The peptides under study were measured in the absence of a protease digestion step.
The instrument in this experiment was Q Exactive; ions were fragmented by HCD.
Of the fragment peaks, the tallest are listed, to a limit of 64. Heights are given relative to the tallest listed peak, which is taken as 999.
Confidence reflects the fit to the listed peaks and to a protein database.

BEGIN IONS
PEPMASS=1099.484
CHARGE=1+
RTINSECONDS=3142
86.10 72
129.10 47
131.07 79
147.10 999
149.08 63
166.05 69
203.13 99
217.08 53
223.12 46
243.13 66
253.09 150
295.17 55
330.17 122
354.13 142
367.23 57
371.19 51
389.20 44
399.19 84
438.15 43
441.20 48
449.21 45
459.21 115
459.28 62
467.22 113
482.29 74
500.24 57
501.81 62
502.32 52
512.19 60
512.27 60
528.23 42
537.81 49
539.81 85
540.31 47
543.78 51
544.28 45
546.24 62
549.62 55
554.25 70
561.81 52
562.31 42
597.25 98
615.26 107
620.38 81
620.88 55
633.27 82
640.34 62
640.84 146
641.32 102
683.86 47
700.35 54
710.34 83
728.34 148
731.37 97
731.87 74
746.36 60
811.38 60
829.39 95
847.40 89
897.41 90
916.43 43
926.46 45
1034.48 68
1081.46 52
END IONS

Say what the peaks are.
  253.09 y2
  728.34 b7-H2O
  354.13 y3
  330.17 b3
  459.21 b4
  467.22 y4
  615.26 b6-H2O
  829.39 b8-H2O
  847.40 b8
  633.27 b6
  86.10 Imm-L/I
  554.25 y5
  166.05 y1
  546.24 b5
  746.36 b7
  217.08 b2
  1081.46 p-H2O
  449.21 y4-H2O
  389.20 int. SSLT
  916.43 b9-H2O
  528.23 b5-H2O

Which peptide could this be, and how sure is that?
- SELESSLTSM(+15.99), 99%

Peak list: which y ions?
y1, y2, y3, y4 and y5.

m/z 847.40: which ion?
Ion: b8. m/z: 847.40. Corresponds to the first 8 residues (SELESSLT), charge 1+.